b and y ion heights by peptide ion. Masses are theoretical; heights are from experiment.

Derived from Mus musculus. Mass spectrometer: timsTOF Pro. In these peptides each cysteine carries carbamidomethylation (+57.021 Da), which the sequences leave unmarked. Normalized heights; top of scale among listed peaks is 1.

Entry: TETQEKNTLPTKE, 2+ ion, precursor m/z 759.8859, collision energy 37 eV
MZ:460.204; height:0.513; label:b(4)+
MZ:474.256; height:0.855; label:y(4)+
MZ:587.340; height:1.000; label:y(5)+
MZ:589.246; height:0.250; label:b(5)+
MZ:688.388; height:0.460; label:y(6)+
MZ:802.430; height:0.145; label:y(7)+
MZ:831.384; height:0.763; label:b(7)+
MZ:930.525; height:0.855; label:y(8)+
MZ:932.432; height:0.263; label:b(8)+
MZ:1045.516; height:0.540; label:b(9)+
MZ:1059.568; height:0.631; label:y(9)+

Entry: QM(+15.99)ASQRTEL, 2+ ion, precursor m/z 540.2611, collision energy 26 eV
MZ:347.138; height:0.245; label:b(3)+
MZ:362.192; height:0.286; label:y(3)+
MZ:434.170; height:0.220; label:b(4)+
MZ:518.293; height:0.610; label:y(4)+
MZ:646.352; height:0.336; label:y(5)+
MZ:718.330; height:0.162; label:b(6)+
MZ:733.384; height:1.000; label:y(6)+
MZ:804.421; height:0.958; label:y(7)+
MZ:819.378; height:0.332; label:b(7)+
MZ:948.420; height:0.042; label:b(8)+
MZ:951.456; height:0.303; label:y(8)+

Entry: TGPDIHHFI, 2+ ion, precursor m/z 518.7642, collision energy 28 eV
MZ:371.156; height:1.000; label:b(4)+
MZ:416.229; height:0.963; label:y(3)+
MZ:484.240; height:0.418; label:b(5)+
MZ:553.288; height:0.545; label:y(4)+
MZ:621.299; height:0.440; label:b(6)+
MZ:666.372; height:0.612; label:y(5)+
MZ:758.358; height:0.149; label:b(7)+
MZ:781.399; height:0.552; label:y(6)+
MZ:878.452; height:0.664; label:y(7)+
MZ:905.426; height:0.299; label:b(8)+
MZ:935.473; height:0.679; label:y(8)+

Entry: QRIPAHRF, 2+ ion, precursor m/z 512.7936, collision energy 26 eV
MZ:322.187; height:0.715; label:y(2)+
MZ:398.251; height:0.483; label:b(3)+
MZ:459.246; height:0.362; label:y(3)+
MZ:495.304; height:0.776; label:b(4)+
MZ:530.283; height:0.181; label:y(4)+
MZ:566.341; height:0.621; label:b(5)+
MZ:627.336; height:1.000; label:y(5)+
MZ:703.400; height:0.224; label:b(6)+
MZ:740.420; height:0.698; label:y(6)+

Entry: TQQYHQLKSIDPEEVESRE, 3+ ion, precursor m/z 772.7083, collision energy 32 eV
MZ:487.725; height:0.700; label:y(8)++
MZ:520.236; height:0.490; label:y(4)+
MZ:521.235; height:0.210; label:b(4)+
MZ:557.786; height:0.560; label:b(9)++
MZ:614.328; height:0.890; label:b(10)++
MZ:619.305; height:0.530; label:y(5)+
MZ:645.296; height:0.500; label:y(11)++
MZ:658.294; height:0.420; label:b(5)+
MZ:671.841; height:1.000; label:b(11)++
MZ:748.347; height:0.830; label:y(6)+
MZ:786.353; height:0.500; label:b(6)+
MZ:829.915; height:0.800; label:y(14)++
MZ:877.390; height:0.220; label:y(7)+
MZ:898.445; height:0.620; label:y(15)++
MZ:898.944; height:0.790; label:b(15)++
MZ:899.437; height:0.670; label:b(7)+
MZ:963.466; height:0.690; label:b(16)++
MZ:974.443; height:0.800; label:y(8)+
MZ:979.976; height:0.470; label:y(16)++
MZ:1027.532; height:0.510; label:b(8)+
MZ:1044.006; height:0.350; label:y(17)++
MZ:1089.469; height:0.420; label:y(9)+

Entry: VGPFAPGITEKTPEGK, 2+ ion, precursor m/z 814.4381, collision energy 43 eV
MZ:401.218; height:0.074; label:b(4)+
MZ:430.230; height:0.422; label:y(4)+
MZ:472.255; height:1.000; label:b(5)+
MZ:531.277; height:0.607; label:y(5)+
MZ:569.308; height:0.333; label:b(6)+
MZ:626.330; height:0.519; label:b(7)+
MZ:659.372; height:0.489; label:y(6)+
MZ:739.414; height:0.459; label:b(8)+
MZ:788.415; height:0.415; label:y(7)+
MZ:889.463; height:0.326; label:y(8)+
MZ:1002.547; height:0.237; label:y(9)+
MZ:1059.568; height:0.222; label:y(10)+
MZ:1097.599; height:0.370; label:b(11)+

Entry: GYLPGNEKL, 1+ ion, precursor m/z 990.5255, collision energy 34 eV
MZ:389.239; height:0.558; label:y(3)+
MZ:602.293; height:1.000; label:b(6)+
MZ:657.357; height:0.738; label:y(6)+
MZ:731.336; height:0.738; label:b(7)+
MZ:770.441; height:0.721; label:y(7)+
MZ:859.431; height:0.983; label:b(8)+
MZ:933.504; height:0.508; label:y(8)+